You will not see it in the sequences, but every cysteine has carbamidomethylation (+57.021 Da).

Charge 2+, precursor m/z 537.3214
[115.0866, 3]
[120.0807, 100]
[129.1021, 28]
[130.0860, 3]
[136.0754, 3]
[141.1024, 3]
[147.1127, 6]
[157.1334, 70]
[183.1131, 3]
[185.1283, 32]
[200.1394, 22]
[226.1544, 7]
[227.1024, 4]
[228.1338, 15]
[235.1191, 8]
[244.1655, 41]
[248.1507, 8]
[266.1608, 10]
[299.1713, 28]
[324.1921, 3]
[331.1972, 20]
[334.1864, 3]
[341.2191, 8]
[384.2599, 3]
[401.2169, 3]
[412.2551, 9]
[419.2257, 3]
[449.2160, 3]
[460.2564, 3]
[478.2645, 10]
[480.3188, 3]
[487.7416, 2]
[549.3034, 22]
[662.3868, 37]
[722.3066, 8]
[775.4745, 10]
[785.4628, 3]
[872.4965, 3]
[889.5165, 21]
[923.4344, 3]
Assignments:
147.1127	y1+
244.1655	y2+
331.1972	y3+
478.2645	y4+
549.3034	y5+
662.3868	y6+
775.4745	y7+
889.5165	y8+
185.1283	b2+
299.1713	b3+
412.2551	b4+
129.1021	y1-H2O+
130.0860	y1-NH3+
226.1544	y2-H2O+
460.2564	y4-H2O+
157.1334	a2+
384.2599	a4+
200.1394	LN-CO internal
228.1338	LN internal
341.2191	LNI internal
419.2257	LAFS internal
120.0807	imm. F
Possible identities:
- ALNILAFSPK (99%)
Modified residues: none; Molecular formula: C51H84N12O13; Precursor mass error: +0.2 ppm; Intensity explained: 87%; Bonds covered: 8 of 9; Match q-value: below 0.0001; Protein: Large ribosomal subunit protein uL22 (rplV, Q1LI42); Neutral mass: 1072.628 Da; Residues the ladder does not order: A1-L2

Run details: The sample was obtained from Cupriavidus metallidurans CH34. Sample conditions: medium: Tris-buffered mineral salt medium with sodium gluconate. enzyme=trypsin. Tandem mass spectra were obtained on Orbitrap Exploris 480 by means of HCD fragmentation.